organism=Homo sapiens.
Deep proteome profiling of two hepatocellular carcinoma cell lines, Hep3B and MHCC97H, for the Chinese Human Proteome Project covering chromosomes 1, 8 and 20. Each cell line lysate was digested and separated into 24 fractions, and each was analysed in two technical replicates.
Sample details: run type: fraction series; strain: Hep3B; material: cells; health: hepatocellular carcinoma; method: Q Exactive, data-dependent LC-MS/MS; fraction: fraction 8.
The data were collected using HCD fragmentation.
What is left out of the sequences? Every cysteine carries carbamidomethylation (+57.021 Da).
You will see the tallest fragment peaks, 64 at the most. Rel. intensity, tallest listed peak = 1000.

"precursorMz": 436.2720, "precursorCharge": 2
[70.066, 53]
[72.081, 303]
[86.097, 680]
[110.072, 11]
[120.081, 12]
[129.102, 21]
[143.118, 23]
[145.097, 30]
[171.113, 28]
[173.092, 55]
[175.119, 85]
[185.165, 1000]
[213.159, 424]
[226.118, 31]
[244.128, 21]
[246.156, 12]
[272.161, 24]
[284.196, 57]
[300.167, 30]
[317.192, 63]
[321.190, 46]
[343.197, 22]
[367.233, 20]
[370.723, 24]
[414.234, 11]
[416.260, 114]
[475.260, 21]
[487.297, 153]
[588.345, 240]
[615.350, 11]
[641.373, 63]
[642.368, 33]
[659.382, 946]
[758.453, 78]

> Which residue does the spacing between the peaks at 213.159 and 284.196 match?
Peak-to-peak difference 71.037; matches alanine (A), residue mass 71.037.

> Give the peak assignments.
{"175.119": "y1", "246.156": "y2", "317.192": "y3", "416.260": "y4", "487.297": "y5", "588.345": "y6", "659.382": "y7", "758.453": "y8", "213.159": "b2", "284.196": "b3", "300.167": "y3-NH3", "641.373": "y7-H2O", "321.190": "y7-H2O 2+", "370.723": "y8-H2O 2+", "367.233": "b4-H2O", "185.165": "a2", "143.118": "internal-VA-CO", "145.097": "internal-AT-CO", "171.113": "internal-VA", "173.092": "internal-AT", "226.118": "internal-ATA-H2O", "244.128": "internal-ATA", "272.161": "internal-VAT", "343.197": "internal-VATA", "72.081": "V immonium", "86.097": "L/I immonium"}

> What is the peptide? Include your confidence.
1) LVATAVAAR - 99%

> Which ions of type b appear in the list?
b2 and b3.

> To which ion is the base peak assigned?
m/z 185.165 is due to a2, that is, the first 2 residues (LV), charge 1+, minus CO.